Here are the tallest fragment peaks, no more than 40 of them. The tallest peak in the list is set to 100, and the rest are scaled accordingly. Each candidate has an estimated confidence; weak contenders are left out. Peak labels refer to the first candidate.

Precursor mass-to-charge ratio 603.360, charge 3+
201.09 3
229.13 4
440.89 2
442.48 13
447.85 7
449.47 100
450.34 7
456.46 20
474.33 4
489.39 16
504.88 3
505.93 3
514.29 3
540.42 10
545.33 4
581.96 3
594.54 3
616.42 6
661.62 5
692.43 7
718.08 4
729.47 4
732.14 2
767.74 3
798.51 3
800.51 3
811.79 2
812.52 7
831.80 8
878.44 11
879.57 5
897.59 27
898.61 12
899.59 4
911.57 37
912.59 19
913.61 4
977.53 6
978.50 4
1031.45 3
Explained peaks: {"y8++": 449.47, "b8++": 456.46, "b9++": 504.88, "b10++": 540.42, "y5": 616.42, "b12++": 661.62, "b13++": 718.08, "y6": 729.47, "b14++": 767.74, "b7": 798.51, "y7": 800.51, "y14++": 811.79, "b15++": 831.80, "y8": 897.59, "y8 M+1": 898.61, "b8": 911.57, "b8 M+1": 912.59}
Hits:
1. VSNIRDLLPALEIVQK, 99%
PTMs: none
Calculated mass: 1807.0567 Da
Intensity explained: 68%
Cleavages seen: 10 of 15
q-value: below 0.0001
Neutral mass: 1807.058 Da

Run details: Organisms in this study: Bathymodiolus thermophilus and Bathymodiolus azoricus. Recorded for this sample: material: gill tissue. Enzyme used for proteolysis: trypsin. Expect fragment mass errors of up to 0.5 m/z.